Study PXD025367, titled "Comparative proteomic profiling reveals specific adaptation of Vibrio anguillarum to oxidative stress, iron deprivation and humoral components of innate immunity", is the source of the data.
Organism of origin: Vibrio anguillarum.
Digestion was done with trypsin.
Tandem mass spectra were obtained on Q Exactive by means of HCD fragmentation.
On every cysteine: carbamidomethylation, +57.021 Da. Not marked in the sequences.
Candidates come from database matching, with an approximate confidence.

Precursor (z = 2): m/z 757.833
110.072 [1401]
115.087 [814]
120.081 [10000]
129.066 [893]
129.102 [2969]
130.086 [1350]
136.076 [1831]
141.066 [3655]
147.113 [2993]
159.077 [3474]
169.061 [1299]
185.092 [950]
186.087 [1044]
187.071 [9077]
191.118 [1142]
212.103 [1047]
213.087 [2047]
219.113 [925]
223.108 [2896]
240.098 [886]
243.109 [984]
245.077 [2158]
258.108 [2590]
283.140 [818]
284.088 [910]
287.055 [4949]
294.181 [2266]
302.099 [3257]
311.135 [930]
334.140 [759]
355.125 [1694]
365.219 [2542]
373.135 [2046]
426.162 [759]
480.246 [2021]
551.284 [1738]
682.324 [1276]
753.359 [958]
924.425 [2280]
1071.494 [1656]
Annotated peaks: 147.113 -> y(1); 294.181 -> y(2); 365.219 -> y(3); 480.246 -> y(4); 551.284 -> y(5); 682.324 -> y(6); 753.359 -> y(7); 924.425 -> y(9); 1071.494 -> y(10); 187.071 -> b(2); 373.135 -> b(4); 129.102 -> y(1)-H2O; 130.086 -> y(1)-NH3; 169.061 -> b(2)-H2O; 355.125 -> b(4)-H2O; 426.162 -> b(5)-H2O; 159.077 -> a(2); 129.066 -> int GA; 186.087 -> int NA; 191.118 -> int AF-CO; 219.113 -> int AF; 240.098 -> int EGA-H2O; 243.109 -> int GNA; 245.077 -> int DE; 258.108 -> int EGA; 284.088 -> int DEG-H2O; 302.099 -> int DEG; 334.140 -> int DAF; 120.081 -> immonium F
Likeliest peptide: ADEGAFGNAMADAFK
Probability: 99%
Intensity explained: 76%
Backbone bonds with an ion: 11 of 14
Protein's organism: Vibrio anguillarum
Residues the ladder does not order: A1-D2, E3-G4, G7-N8